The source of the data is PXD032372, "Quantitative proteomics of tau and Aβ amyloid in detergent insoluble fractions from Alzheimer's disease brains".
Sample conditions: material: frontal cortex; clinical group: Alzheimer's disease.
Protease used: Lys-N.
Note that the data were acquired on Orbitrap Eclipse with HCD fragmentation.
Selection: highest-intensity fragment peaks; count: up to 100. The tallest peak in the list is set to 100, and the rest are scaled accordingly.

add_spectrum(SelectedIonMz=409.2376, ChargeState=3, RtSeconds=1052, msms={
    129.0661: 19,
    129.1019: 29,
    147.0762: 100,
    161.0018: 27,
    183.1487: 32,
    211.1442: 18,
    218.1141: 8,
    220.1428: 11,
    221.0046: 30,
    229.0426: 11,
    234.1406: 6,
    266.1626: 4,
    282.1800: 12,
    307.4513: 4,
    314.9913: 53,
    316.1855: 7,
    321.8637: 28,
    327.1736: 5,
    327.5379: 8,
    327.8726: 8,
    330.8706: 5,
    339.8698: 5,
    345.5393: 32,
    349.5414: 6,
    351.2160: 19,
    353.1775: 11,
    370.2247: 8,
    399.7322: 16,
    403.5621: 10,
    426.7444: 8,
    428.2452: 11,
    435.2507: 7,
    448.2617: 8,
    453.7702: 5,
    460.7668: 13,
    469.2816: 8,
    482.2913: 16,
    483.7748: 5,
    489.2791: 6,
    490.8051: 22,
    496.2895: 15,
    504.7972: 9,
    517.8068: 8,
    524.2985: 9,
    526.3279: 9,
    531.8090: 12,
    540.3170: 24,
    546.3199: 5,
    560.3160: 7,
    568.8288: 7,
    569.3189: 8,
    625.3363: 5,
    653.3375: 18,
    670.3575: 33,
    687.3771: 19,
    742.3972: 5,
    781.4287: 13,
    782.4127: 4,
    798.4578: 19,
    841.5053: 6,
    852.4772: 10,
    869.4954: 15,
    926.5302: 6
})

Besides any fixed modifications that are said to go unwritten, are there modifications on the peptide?
None to report.

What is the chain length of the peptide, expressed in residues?
12 residues long.

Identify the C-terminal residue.
A, that is, alanine.

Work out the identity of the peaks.
y2-H2O 129.0661 | y2 147.0762 | y3 218.1141 | b4-NH3++ 234.1406 | int PLA 282.1800 | b6-NH3++ 327.1736 | b7++ 399.7322 | prec-NH3+++ 403.5621 | y5 428.2452 | b8++ 448.2617 | b9-NH3++ 496.2895 | b9++ 504.7972 | b5-NH3 524.2985 | b10-NH3++ 531.8090 | b10++ 540.3170 | b11-NH3++ 560.3160 | b11++ 568.8288 | b6-NH3 653.3375 | b6 670.3575 | y8 742.3972 | b7-NH3 781.4287 | b7 798.4578

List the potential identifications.
KRAQGEKPLAGA [0.99]